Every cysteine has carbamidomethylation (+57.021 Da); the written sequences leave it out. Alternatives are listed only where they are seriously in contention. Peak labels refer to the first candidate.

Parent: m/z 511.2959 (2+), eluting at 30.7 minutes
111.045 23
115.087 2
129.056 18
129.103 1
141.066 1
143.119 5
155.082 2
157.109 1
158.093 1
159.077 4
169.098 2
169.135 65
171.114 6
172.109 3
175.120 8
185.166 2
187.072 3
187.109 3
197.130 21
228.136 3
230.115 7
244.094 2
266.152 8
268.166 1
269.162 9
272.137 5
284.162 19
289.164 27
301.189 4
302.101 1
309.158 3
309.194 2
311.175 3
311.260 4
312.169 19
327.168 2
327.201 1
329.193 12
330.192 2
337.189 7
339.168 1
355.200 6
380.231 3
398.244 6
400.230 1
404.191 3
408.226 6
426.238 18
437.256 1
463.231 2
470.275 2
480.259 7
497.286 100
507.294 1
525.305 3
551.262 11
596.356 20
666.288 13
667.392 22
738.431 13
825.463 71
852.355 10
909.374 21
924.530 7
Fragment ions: 141.066 = int(SA-H2O), 143.119 = int(AV-CO), 155.082 = int(PG), 157.109 = y(1)-H2O, 158.093 = y(1)-NH3, 159.077 = int(SA), 169.098 = int(PA), 169.135 = a(2), 171.114 = int(AV), 175.120 = y(1), 187.109 = int(VS), 197.130 = b(2), 230.115 = int(SAA), 266.152 = b(3)-H2O, 268.166 = int(AVP), 284.162 = b(3), 312.169 = y(3)-NH3, 329.193 = y(3), 337.189 = b(4)-H2O, 355.200 = b(4), 398.244 = a(5), 400.230 = y(4), 408.226 = b(5)-H2O, 426.238 = b(5), 480.259 = y(5)-NH3, 497.286 = y(5), 507.294 = b(6)-H2O, 525.305 = b(6), 596.356 = y(6), 667.392 = y(7), 738.431 = y(8), 825.463 = y(9), 924.530 = y(10)
Interpretation: PVSAAVPAPGR, high
PTMs: none
Formula: C45H76N14O13
Monoisotopic mass: 1020.5716 Da
Explained intensity: 72%
Cleavages seen: 9 of 10
Species: Homo sapiens
Order not shown by the fragments: P9-G10

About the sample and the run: The sample under study is from Homo sapiens. Which fragmentation method? HCD.